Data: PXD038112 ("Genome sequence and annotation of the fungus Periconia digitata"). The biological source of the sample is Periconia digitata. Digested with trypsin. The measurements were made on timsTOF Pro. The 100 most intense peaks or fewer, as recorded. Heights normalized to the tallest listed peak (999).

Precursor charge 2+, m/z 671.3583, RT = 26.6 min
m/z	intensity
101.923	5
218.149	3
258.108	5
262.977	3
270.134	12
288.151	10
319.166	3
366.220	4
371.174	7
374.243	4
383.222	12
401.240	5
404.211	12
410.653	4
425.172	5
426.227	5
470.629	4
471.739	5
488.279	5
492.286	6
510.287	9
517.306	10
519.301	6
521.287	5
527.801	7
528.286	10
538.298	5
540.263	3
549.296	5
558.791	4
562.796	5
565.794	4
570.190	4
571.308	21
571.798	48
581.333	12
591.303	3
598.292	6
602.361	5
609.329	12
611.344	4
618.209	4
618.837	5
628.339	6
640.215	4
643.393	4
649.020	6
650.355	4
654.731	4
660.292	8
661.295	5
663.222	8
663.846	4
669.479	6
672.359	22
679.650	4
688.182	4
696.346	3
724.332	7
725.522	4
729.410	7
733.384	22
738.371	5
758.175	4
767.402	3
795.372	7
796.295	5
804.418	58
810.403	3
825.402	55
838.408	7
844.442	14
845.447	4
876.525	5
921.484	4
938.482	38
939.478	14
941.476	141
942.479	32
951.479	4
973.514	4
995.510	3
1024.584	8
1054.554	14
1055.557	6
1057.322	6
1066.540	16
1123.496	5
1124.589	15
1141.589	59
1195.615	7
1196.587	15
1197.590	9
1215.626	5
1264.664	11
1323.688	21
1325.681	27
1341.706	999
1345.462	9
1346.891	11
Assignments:
218.149,y2
517.306,y4
733.384,y6
804.418,y7
941.476,y8
1054.554,y9
1141.589,y10
571.308,y10^2
288.151,b3
401.240,b4
538.298,b5
609.329,b6
825.402,b8
938.482,b9
562.796,b10^2
1195.615,b11
598.292,b11^2
618.837,y11-18^2
383.222,b4-18
581.333,a6
1341.706,parent
425.172,internal HATD
939.478,b9 M+1
942.479,y8 M+1
1055.557,y9 M+1
Rank 1: SISIHATDIWAK - almost certain, 99%
Modified residues: none
Molecular formula: C61H96N16O18
Intensity explained: 74%
Bonds covered: 9 of 11
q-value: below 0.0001
Species: Periconia digitata
Measured neutral mass: 1340.702 Da